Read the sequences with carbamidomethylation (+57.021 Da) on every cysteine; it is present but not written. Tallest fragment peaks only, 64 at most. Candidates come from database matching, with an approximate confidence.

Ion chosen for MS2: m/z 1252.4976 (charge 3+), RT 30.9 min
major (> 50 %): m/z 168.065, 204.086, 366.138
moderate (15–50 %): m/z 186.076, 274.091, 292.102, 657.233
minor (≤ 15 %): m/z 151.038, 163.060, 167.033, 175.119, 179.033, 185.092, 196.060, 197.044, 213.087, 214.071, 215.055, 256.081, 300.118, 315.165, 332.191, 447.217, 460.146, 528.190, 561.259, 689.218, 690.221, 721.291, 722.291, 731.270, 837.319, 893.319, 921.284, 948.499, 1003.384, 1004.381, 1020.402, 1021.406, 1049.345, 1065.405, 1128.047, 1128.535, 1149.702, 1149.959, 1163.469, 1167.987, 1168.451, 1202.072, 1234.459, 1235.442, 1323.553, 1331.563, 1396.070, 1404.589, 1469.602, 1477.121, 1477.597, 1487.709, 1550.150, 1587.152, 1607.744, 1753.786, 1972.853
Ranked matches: no confident match

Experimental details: Cleaved with trypsin. Fragmented by HCD.